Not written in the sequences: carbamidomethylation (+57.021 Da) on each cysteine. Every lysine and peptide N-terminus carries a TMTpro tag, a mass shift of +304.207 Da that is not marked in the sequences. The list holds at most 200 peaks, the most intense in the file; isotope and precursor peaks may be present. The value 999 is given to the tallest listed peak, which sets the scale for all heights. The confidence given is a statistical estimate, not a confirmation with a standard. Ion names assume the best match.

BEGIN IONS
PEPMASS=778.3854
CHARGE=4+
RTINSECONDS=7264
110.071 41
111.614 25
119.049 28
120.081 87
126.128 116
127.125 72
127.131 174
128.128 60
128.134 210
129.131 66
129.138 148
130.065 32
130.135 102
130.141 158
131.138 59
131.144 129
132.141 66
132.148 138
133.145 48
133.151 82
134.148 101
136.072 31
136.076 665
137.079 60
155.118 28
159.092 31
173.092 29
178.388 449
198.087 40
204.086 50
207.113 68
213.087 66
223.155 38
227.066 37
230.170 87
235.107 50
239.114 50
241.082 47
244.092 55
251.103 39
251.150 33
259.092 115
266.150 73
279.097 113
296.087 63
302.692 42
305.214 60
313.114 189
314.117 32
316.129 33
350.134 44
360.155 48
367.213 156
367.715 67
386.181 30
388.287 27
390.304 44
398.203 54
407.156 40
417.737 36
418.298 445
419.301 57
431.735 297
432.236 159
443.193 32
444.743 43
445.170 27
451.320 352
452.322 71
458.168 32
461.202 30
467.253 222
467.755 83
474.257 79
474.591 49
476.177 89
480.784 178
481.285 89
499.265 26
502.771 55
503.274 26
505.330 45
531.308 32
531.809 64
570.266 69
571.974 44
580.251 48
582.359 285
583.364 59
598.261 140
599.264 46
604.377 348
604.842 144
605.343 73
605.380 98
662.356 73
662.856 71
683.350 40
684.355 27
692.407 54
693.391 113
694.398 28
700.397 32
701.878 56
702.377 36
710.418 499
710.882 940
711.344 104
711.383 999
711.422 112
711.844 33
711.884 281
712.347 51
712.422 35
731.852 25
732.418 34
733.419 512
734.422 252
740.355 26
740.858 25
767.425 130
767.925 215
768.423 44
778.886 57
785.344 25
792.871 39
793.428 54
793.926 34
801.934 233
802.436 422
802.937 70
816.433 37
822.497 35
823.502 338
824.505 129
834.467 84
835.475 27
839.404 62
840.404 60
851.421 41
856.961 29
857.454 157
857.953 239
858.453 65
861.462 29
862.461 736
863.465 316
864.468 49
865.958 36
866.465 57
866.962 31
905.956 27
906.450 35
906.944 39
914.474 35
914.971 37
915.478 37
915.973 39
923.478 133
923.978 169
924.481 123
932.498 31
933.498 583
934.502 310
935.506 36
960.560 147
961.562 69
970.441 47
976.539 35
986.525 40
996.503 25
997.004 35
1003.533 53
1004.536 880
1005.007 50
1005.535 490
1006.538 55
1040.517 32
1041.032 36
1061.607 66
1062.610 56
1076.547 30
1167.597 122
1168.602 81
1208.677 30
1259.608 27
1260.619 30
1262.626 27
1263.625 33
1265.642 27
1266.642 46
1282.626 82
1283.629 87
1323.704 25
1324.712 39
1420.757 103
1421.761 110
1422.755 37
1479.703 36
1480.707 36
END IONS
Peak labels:
451.320 y1
582.359 y2
710.418 y3
823.502 y4
960.560 y5
480.784 y5 2+
1061.607 y6
531.308 y6 2+
1208.677 y7
604.842 y7 2+
1323.704 y8
662.356 y8 2+
1420.757 y9
710.882 y9 2+
474.257 y9 3+
767.425 y10 2+
418.298 b1
604.377 b2
733.419 b3
862.461 b4
933.498 b5
1004.536 b6
1167.597 b7
1282.626 b8
692.407 y3-H2O
693.391 y3-NH3
701.878 y9-H2O 2+
801.934 y11-H3PO4 2+
865.958 y12-H3PO4 2+
923.478 y13-H3PO4 2+
1005.007 y14-H3PO4 2+
1040.517 y15-H3PO4 2+
986.525 b6-H2O
1479.703 b10-H3PO4
390.304 a1
834.467 a4
976.539 a6
207.113 AY-CO internal
213.087 PD internal
223.155 HI-CO internal
235.107 AY internal
239.114 TH internal
241.082 EE-H2O internal
244.092 DQ internal
251.103 YD-CO internal
251.150 HI internal
259.092 EE internal
279.097 YD internal
316.129 WE internal
350.134 AYD internal
360.155 PDF internal
386.181 FTH internal
407.156 YDQ internal
445.170 WEE internal
461.202 PDFT internal
499.265 FTHI internal
598.261 PDFTH internal
711.344 PDFTHI internal
110.071 imm H
120.081 imm F
136.076 imm Y
159.092 imm W
305.214 whole tag
126.128 tag reporter
127.125 tag reporter
127.131 tag reporter
128.128 tag reporter
128.134 tag reporter
129.131 tag reporter
129.138 tag reporter
130.135 tag reporter
130.141 tag reporter
131.138 tag reporter
131.144 tag reporter
132.141 tag reporter
132.148 tag reporter
133.145 tag reporter
133.151 tag reporter
134.148 tag reporter
137.079 imm Y 13C
419.301 b1 13C
452.322 y1 13C
474.591 y9 3+ 13C
481.285 y5 2+ 13C
583.364 y2 13C
599.264 PDFTH internal 13C
605.343 y7 2+ 13C
605.380 b2 13C
662.856 y8 2+ 13C
694.398 y3-NH3 13C
702.377 y9-H2O 2+ 13C
711.383 y9 2+ 13C
711.884 y9 2+ 13C2
734.422 b3 13C
767.925 y10 2+ 13C
768.423 y10 2+ 13C2
802.436 y11-H3PO4 2+ 13C
802.937 y11-H3PO4 2+ 13C2
824.505 y4 13C
835.475 a4 13C
863.465 b4 13C
864.468 b4 13C2
866.465 y12-H3PO4 2+ 13C
866.962 y12-H3PO4 2+ 13C2
923.978 y13-H3PO4 2+ 13C
924.481 y13-H3PO4 2+ 13C2
934.502 b5 13C
935.506 b5 13C2
961.562 y5 13C
1005.535 b6 13C
1006.538 b6 13C2
1041.032 y15-H3PO4 2+ 13C
1062.610 y6 13C
1168.602 b7 13C
1283.629 b8 13C
1324.712 y8 13C
1421.761 y9 13C
1422.755 y9 13C2
1480.707 b10-H3PO4 13C
Leading candidate: LWEEAAYDQS(+79.97)LPDFTHIQMK
Match probability: 99%
Alternatives: none
Calculated mass: 3109.5117 Da
Precursor mass error: +0.2 ppm
Intensity explained: 78%
Cleavages seen: 18 of 19
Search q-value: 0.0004
Species: Mus musculus

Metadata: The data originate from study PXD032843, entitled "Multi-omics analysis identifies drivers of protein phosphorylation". The sample was obtained from Mus musculus. Sample details: strain: Collaborative Cross strains (mixed in multiplex); material: kidney; treatment: fasted 6 hours; extract: Fe-NTA phosphopeptide enrichment; multiplexed samples: male and female mice of 58 Collaborative Cross strains plus pooled reference. Digestion: trypsin. Acquired with HCD fragmentation.